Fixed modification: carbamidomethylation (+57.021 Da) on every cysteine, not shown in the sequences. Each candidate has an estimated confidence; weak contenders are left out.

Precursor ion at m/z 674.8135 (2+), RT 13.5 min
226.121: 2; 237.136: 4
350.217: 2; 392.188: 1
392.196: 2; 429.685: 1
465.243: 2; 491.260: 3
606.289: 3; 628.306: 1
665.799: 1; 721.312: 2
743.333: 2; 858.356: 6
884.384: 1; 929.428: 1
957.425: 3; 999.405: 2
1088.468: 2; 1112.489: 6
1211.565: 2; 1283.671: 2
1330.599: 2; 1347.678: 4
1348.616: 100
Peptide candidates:
#1 HVLDYDDVMNK 0.99
Modifications: none; Elemental formula: C58H89N15O20S; Mass error: -0.3 ppm; Matched intensity: 93%; Protein: Protein translocase subunit SecA (secA, B2UPV6); Position in protein: 789-799; Precursor neutral mass: 1347.612 Da
Identified fragments:
226.121: 2 <unknown>; 237.136: 4 <b2>
350.217: 2 <b3>; 392.188: 1 <unknown>
392.196: 2 <y3>; 429.685: 1 <b7²⁺>
465.243: 2 <b4>; 491.260: 3 <y4>
606.289: 3 <y5>; 628.306: 1 <b5>
665.799: 1 <p-H2O²⁺>; 721.312: 2 <y6>
743.333: 2 <b6>; 858.356: 6 <b7>
884.384: 1 <y7>; 929.428: 1 <a8>
957.425: 3 <b8>; 999.405: 2 <y8>
1088.468: 2 <b9>; 1112.489: 6 <y9>
1211.565: 2 <y10>; 1283.671: 2 <unknown>
1330.599: 2 <unknown>; 1347.678: 4 <unknown>
1348.616: 100 <p>

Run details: This one is from Akkermansia muciniphila ATCC BAA-835. Recorded for this sample: strain: ATCC BAA-835; treatment: monoculture; medium: BHI base medium; material: cell pellet; time: 24 h. Protein cleavage by trypsin. Mass spectrometer: timsTOF Pro.